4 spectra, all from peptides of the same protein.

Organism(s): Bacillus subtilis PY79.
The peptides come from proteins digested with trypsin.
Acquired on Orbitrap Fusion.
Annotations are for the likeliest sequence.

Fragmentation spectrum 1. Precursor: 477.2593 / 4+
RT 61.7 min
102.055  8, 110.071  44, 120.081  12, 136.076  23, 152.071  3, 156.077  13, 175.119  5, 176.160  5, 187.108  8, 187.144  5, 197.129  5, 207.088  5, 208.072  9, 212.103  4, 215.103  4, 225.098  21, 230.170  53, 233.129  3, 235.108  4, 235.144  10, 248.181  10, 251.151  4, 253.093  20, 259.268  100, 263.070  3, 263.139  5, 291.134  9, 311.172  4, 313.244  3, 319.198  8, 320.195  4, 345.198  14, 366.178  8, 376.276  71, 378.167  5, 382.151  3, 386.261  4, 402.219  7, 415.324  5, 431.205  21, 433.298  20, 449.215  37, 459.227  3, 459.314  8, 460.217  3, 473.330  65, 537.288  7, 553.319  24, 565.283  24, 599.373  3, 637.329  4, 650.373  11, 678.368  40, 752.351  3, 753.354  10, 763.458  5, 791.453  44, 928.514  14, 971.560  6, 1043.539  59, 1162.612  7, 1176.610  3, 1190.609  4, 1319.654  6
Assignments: 376.28 is y1, 473.33 is y2, 345.20 is b1, 402.22 is b2, 565.28 is b3, 678.37 is b4, 791.45 is b5, 928.51 is b6, 1043.54 is b7, 1190.61 is b8, 1319.65 is b9, 537.29 is a3, 650.37 is a4, 763.46 is a5, 1162.61 is a8, 212.10 is internal-NP, 225.10 is internal-HD-CO, 251.15 is internal-IH, 253.09 is internal-HD, 366.18 is internal-IHD, 102.06 is E immonium, 110.07 is H immonium, 120.08 is F immonium, 136.08 is Y immonium, 230.17 is tag ion
First choice: (tmt)-N(deam)GYIIHDFENPK(tmt) 0.99

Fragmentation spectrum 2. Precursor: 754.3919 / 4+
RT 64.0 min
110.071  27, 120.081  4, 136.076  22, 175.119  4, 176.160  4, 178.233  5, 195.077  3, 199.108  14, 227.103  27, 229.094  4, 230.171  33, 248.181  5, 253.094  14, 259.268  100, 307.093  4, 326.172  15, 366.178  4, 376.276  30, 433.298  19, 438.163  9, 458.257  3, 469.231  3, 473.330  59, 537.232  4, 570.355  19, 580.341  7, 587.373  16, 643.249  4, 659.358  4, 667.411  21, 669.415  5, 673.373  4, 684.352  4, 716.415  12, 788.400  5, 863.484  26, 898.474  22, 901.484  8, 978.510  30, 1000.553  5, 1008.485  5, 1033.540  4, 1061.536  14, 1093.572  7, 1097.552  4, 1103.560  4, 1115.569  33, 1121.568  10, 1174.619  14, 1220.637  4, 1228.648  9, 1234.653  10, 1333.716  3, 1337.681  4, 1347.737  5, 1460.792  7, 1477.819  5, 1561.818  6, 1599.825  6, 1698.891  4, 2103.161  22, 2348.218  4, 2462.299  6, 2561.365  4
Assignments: 376.28 is y1, 473.33 is y2, 587.37 is y3, 716.42 is y4, 863.48 is y5, 978.51 is y6, 1115.57 is y7, 1228.65 is y8, 1561.82 is y11, 2348.22 is y16, 1174.62 is y16++, 229.09 is b3, 1097.55 is y7-H2O, 438.16 is b5-NH3, 537.23 is b6-NH3, 199.11 is internal-PE-CO, 227.10 is internal-PE, 253.09 is internal-HD, 326.17 is internal-PEV, 366.18 is internal-IHD, 673.37 is internal-EEGK(tmt), 110.07 is H immonium, 120.08 is F immonium, 136.08 is Y immonium, 230.17 is tag ion
First choice: GGNPEVIEEGK(tmt)NGYIIHDFENPK(tmt) 0.99

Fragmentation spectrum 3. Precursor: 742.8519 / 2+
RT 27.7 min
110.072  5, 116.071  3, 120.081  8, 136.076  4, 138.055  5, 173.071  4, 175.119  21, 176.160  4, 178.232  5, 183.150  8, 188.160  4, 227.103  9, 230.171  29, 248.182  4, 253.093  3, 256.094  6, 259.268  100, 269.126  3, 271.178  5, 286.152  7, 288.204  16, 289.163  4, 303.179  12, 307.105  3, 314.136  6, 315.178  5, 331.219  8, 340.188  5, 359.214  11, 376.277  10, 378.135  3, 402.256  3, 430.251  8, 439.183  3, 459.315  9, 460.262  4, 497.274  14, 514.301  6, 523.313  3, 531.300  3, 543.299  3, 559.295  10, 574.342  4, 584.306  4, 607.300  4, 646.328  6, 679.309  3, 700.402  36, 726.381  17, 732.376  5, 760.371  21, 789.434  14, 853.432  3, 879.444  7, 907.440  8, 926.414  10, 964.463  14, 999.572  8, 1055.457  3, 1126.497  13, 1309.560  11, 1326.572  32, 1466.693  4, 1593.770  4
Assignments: 175.12 is y1, 303.18 is y2, 926.41 is y7, 1055.46 is y8, 1126.50 is y9, 359.21 is b1, 430.25 is b2, 559.30 is b3, 646.33 is b4, 760.37 is b5, 907.44 is b6, 964.46 is b7, 286.15 is y2-NH3, 331.22 is a1, 402.26 is a2, 531.30 is a3, 732.38 is a5, 879.44 is a6, 120.08 is F immonium, 230.17 is tag ion
First choice: (tmt)-EAESNFGW(diox)QR 0.90

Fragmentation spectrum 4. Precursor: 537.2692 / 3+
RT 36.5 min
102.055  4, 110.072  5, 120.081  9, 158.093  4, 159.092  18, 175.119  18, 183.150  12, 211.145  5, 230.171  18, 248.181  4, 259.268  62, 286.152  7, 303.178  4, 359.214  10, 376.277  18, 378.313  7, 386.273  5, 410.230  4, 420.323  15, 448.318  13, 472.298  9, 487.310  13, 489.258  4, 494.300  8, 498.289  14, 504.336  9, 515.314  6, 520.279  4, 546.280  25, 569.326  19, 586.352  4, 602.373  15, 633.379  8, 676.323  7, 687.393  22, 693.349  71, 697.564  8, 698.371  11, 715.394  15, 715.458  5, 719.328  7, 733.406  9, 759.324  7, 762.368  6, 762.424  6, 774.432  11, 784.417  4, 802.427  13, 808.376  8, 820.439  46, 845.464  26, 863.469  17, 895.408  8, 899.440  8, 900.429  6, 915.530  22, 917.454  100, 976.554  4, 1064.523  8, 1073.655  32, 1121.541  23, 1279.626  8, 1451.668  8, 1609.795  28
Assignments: 175.12 is y1, 303.18 is y2, 489.26 is y3, 546.28 is y4, 693.35 is y5, 808.38 is y6, 895.41 is y7, 386.27 is b1, 515.31 is b2, 586.35 is b3, 715.39 is b4, 802.43 is b5, 917.45 is b6, 1064.52 is b7, 1121.54 is b8, 158.09 is y1-NH3, 286.15 is y2-NH3, 676.32 is y5-NH3, 498.29 is b2-NH3, 569.33 is b3-NH3, 698.37 is b4-NH3, 784.42 is b5-H2O, 899.44 is b6-H2O, 900.43 is b6-NH3, 774.43 is a5, 1609.80 is p, 102.06 is E immonium, 120.08 is F immonium, 159.09 is W immonium, 230.17 is tag ion
First choice: (tmt)-REAESN(deam)FGWQR 0.99

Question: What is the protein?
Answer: Spore coat protein SA (cotSA, P46915).

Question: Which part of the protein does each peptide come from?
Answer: GGNPEVIEEGKNGYIIHDFENPK (307-329), NGYIIHDFENPK (318-329), REAESNFGWQR (354-364), EAESNFGWQR (355-364).

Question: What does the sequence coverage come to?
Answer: Coverage: 34 of 377 residues, 9%.